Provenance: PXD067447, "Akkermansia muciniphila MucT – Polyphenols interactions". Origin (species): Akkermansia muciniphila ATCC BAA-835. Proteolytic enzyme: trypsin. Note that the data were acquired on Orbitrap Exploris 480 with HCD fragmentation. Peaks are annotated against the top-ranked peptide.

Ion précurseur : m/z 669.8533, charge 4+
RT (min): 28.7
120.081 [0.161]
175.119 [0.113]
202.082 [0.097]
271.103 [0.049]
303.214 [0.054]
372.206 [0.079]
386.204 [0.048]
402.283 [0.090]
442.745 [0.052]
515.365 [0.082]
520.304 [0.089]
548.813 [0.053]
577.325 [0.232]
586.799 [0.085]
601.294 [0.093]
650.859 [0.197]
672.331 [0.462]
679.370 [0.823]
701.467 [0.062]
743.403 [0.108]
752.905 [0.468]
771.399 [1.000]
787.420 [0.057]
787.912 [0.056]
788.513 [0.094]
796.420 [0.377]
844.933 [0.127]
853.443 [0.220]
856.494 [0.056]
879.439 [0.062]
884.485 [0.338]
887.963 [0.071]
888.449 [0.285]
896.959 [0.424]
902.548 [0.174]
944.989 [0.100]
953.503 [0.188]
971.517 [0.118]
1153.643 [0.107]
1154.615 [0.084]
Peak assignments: 120.081 imm(F), 175.119 y1, 202.082 int SN, 303.214 y2, 386.204 b7++, 402.283 y3, 442.745 b8++, 515.365 y4, 520.304 y9++, 548.813 y10++, 577.325 y11++, 586.799 b11++, 601.294 b5, 650.859 y12++, 672.331 b6, 679.370 y13++, 701.467 y6, 743.403 a7, 752.905 y14++, 771.399 b7, 787.420 y15-H2O++, 787.912 y15-NH3++, 796.420 y15++, 844.933 y16-NH3++, 853.443 y16++, 856.494 a8, 884.485 b8, 888.449 y17-NH3++, 896.959 y17++, 902.548 y8, 944.989 y18-NH3++, 953.503 y18++, 971.517 b9, 1153.643 y11
Interpretation: ETRVDAVLSNSFGFGGHNSSVIVKR (99%)
PTMs: none
Molecular formula: C116H186N36O37
Precursor mass error: +2.3 ppm
Residues the ladder does not order: E1-D5, N18-S19, S20-V21